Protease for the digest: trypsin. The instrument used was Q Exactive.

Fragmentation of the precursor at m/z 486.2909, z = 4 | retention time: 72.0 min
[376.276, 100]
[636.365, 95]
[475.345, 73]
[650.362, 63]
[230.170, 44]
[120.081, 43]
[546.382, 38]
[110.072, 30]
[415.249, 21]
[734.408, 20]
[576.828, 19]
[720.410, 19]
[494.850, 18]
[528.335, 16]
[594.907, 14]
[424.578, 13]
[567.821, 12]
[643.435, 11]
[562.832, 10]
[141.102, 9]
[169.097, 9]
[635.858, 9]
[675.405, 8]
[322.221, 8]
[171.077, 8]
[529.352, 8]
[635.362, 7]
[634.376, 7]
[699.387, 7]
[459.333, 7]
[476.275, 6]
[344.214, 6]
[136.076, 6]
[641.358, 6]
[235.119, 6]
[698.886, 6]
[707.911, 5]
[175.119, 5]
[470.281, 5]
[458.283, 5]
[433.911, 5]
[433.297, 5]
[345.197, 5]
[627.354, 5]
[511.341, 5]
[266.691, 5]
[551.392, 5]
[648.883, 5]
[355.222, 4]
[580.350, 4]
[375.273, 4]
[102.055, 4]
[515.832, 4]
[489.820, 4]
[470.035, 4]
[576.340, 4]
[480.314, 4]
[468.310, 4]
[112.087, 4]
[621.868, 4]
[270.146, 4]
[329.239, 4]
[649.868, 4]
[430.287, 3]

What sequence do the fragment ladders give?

At charge 4+, a precursor m/z of 486.2909 gives a neutral mass of 1941.134 Da.

We read the y series from the C-terminus, starting from water plus a proton (19.018):
y1 376.276: +357.258 = K(+229.16)
y2 475.345: +99.069 = V
y3 546.382: +71.037 = A
y4 643.435: +97.053 = P
From the last y ion up to MH+: 1298.71 = a stretch of undetermined residues

b series, reading in from the N-terminus, initial value a proton (1.007):
b1 344.214: +343.207 = N with the terminal +229.16
b2 415.249: +71.035 = A
b3 528.335: +113.086 = L/I
b4 675.405: +147.070 = F

b 675.405 plus y 643.435 differs from the neutral mass plus two protons by 624.31 = a stretch of undetermined residues

Putting the steps together: [+229.1629]-NALF<gap 624.31>PAVK[+229.1629]. This is not a full sequence. Read L as L or I.

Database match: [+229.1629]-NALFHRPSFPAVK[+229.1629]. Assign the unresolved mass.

624.31 = HRPSF (calculated 624.313)
Calculated mass 1941.135 Da; observed 1941.134 Da.

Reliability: secure, 99%
Peak identities: y1 at 376.276, y2 at 475.345, y3 at 546.382, y4 at 643.435, y4++ at 322.221, y9++ at 634.376, y10++ at 707.911, b1 at 344.214, b2 at 415.249, b3 at 528.335, b4 at 675.405, b8++ at 576.828, b9++ at 650.362, b9+++ at 433.911, b10++ at 698.886, b11++ at 734.408, y3-NH3 at 529.352, b6-NH3++ at 476.275, b8-H2O++ at 567.821, b9-H2O++ at 641.358, internal PA-CO at 141.102, internal PA at 169.097, immonium H at 110.072, immonium R-NH3 at 112.087, immonium F at 120.081, whole tag at 230.170, b10++ 13C at 699.387